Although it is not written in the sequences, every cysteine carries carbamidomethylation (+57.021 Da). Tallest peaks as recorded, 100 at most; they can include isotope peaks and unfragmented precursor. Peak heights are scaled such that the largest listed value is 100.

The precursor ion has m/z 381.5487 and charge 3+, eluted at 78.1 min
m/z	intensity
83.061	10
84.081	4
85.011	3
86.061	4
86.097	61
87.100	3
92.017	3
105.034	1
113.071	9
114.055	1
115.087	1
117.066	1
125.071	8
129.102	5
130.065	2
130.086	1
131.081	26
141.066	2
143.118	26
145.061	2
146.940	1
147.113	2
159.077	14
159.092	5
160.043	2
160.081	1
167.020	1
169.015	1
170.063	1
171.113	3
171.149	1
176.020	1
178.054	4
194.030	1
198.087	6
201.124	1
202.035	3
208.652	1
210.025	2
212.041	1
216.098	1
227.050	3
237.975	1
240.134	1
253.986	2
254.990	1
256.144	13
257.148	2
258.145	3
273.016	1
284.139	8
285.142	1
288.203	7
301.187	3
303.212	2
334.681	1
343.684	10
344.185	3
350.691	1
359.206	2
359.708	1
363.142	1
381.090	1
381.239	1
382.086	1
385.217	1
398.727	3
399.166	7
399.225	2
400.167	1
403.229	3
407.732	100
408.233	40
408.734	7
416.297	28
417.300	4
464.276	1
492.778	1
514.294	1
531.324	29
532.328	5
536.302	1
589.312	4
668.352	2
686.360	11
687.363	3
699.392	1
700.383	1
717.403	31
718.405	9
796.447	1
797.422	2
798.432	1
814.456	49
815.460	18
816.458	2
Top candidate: ASGIPWDLRK - 0.99
Modifications: none; Elemental formula: C52H83N15O14; Mass error: -0.1 ppm; Protein match: NAD(P)H-quinone oxidoreductase subunit H, chloroplastic (ndhH, P56753); Protein's organism: Arabidopsis thaliana; Precursor neutral mass: 1141.624 Da; Order not fixed by the main ion series: none
Ion assignments:
84.081: imm(K-NH3)
86.097: imm(L/I)
87.100: imm(L/I) 13C
117.066: int. SG-CO
129.102: y1-H2O
130.086: y1-NH3
131.081: a2
141.066: b2-H2O
143.118: int. GI-CO
145.061: int. SG
147.113: y1
159.077: b2
159.092: imm(W)
160.081: b2 13C
171.113: int. GI
198.087: b3-H2O
208.652: y3++
216.098: b3
240.134: int. SGI-H2O
256.144: int. PW-CO
257.148: int. PW-CO 13C
258.145: int. SGI
284.139: int. PW
285.142: int. PW 13C
303.212: y2
350.691: y5-NH3++
359.206: y5++
359.708: y5++ 13C
385.217: int. DLR
398.727: y6-H2O++
399.166: int. PWD
399.225: y6-H2O++ 13C
400.167: int. PWD 13C
407.732: y6++
408.233: y6++ 13C
408.734: y6++ 13C2
416.297: y3
417.300: y3 13C
464.276: y7++
492.778: y8++
514.294: y4-NH3
531.324: y4
532.328: y4 13C
536.302: y9++
668.352: int. PWDLR
699.392: y5-H2O
700.383: y5-NH3
717.403: y5
718.405: y5 13C
796.447: y6-H2O
797.422: y6-NH3
798.432: y6-NH3 13C
814.456: y6
815.460: y6 13C
816.458: y6 13C2

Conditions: Origin (species): Arabidopsis thaliana. Conditions of this sample: material: seedlings; genotype: 35S:GFP-BPM6 overexpression; extract: co-immunoprecipitation. Cleavage enzyme: trypsin. Measurements were performed with Q Exactive as the instrument.